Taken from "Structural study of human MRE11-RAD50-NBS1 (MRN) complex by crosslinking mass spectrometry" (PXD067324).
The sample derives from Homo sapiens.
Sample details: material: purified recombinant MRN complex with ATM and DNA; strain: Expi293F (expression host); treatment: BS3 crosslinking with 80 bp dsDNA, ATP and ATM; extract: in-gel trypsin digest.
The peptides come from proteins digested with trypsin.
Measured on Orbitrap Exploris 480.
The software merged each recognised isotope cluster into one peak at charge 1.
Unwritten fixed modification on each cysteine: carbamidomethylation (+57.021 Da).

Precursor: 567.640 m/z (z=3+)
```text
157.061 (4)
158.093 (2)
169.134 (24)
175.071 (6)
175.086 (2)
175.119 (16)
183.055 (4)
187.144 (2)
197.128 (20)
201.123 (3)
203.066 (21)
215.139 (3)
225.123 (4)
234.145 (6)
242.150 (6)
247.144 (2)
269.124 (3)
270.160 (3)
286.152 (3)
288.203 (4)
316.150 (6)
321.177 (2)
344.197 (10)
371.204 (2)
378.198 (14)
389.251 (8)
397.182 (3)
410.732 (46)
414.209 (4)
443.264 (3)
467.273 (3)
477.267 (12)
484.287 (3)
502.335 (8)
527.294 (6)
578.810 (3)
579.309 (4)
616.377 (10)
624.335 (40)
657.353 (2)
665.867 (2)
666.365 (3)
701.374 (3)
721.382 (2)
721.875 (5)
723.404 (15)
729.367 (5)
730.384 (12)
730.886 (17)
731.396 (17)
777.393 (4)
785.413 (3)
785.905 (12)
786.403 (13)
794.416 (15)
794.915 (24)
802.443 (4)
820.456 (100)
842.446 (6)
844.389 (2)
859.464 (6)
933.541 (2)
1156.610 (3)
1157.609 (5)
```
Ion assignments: {"y1-NH3": 158.093, "y1": 175.119, "b2-NH3": 225.123, "b2": 242.150, "y2": 288.203, "y3": 389.251, "internal QER": 414.209, "y4": 502.335, "b4": 527.294, "y9-H2O 2+": 578.810, "y9-H2O 2+ 13C": 579.309, "y5": 616.377, "y10-NH3 2+": 657.353, "y10 2+": 665.867, "y10 2+ 13C": 666.365, "a5": 701.374, "y11-H2O 2+": 721.382, "y11-NH3 2+": 721.875, "b5": 729.367, "y11 2+": 730.384, "y11 2+ 13C": 730.886, "y12-H2O 2+": 785.413, "y12-NH3 2+": 785.905, "y12-NH3 2+ 13C": 786.403, "y12 2+": 794.416, "y12 2+ 13C": 794.915, "b6": 842.446, "y7": 859.464, "y9-H2O": 1156.610, "y9-H2O 13C": 1157.609}
Leading candidate: IQERW(ox)LQDNLTLR (prob. 0.90)
Molecular formula: C74H121N23O23; Cleavages seen: 11 of 12; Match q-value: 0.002; Protein: DNA repair protein RAD50 (RAD50, Q92878); Position in protein: 1013-1025; Taxon: Homo sapiens; Residues whose order the peaks leave open: Q7-D8